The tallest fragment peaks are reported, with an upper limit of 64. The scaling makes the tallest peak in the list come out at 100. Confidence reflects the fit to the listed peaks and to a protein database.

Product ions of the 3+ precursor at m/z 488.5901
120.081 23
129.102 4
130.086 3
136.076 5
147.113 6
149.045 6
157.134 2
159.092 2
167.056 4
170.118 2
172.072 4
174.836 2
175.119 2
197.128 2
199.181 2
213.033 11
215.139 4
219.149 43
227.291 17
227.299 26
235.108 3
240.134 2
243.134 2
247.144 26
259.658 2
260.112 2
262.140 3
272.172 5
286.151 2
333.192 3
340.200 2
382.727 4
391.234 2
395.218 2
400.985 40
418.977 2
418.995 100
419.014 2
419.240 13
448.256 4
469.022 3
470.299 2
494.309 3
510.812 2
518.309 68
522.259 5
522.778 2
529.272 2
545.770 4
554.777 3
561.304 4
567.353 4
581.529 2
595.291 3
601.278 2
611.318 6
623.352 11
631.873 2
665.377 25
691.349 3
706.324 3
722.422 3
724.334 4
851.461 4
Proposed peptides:
1) ELIREVEM(+15.99)GPFK - 99%
Elemental formula: C65H106N16O20S; Calculated monoisotopic mass: 1462.7490 Da; Precursor error: -0.4 ppm; Intensity explained: 17%; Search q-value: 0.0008; Protein match: Cullin-associated NEDD8-dissociated protein 1 (CAND1, Q86VP6); Species: Homo sapiens; Order not fixed by the main ion series: E1-L2, R4-V6, P10-F11
Annotated peaks:
120.081 23 Imm-F
129.102 4 y(1)-H2O
130.086 3 y(1)-NH3
136.076 5 unassigned
147.113 6 y(1)
149.045 6 unassigned
157.134 2 unassigned
159.092 2 unassigned
167.056 4 unassigned
170.118 2 unassigned
172.072 4 unassigned
174.836 2 unassigned
175.119 2 unassigned
197.128 2 unassigned
199.181 2 unassigned
213.033 11 unassigned
215.139 4 a(2)
219.149 43 unassigned
227.291 17 unassigned
227.299 26 unassigned
235.108 3 unassigned
240.134 2 unassigned
243.134 2 b(2)
247.144 26 unassigned
259.658 2 unassigned
260.112 2 unassigned
262.140 3 unassigned
272.172 5 unassigned
286.151 2 unassigned
333.192 3 unassigned
340.200 2 unassigned
382.727 4 unassigned
391.234 2 y(3)
395.218 2 unassigned
400.985 40 unassigned
418.977 2 unassigned
418.995 100 unassigned
419.014 2 unassigned
419.240 13 unassigned
448.256 4 y(4)
469.022 3 unassigned
470.299 2 unassigned
494.309 3 b(4)-H2O
510.812 2 unassigned
518.309 68 unassigned
522.259 5 unassigned
522.778 2 y(9)-CH4SO++
529.272 2 unassigned
545.770 4 y(9)-H2O++
554.777 3 y(9)++
561.304 4 unassigned
567.353 4 unassigned
581.529 2 unassigned
595.291 3 y(5)
601.278 2 unassigned
611.318 6 y(10)++
623.352 11 b(5)-H2O
631.873 2 unassigned
665.377 25 unassigned
691.349 3 unassigned
706.324 3 y(6)-H2O
722.422 3 b(6)-H2O
724.334 4 y(6)
851.461 4 b(7)-H2O

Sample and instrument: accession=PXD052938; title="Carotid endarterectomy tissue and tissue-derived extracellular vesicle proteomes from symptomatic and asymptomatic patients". Species of origin: Homo sapiens. The proteins were cleaved with trypsin. Tandem mass spectra were obtained on Orbitrap Exploris 480 by means of HCD fragmentation.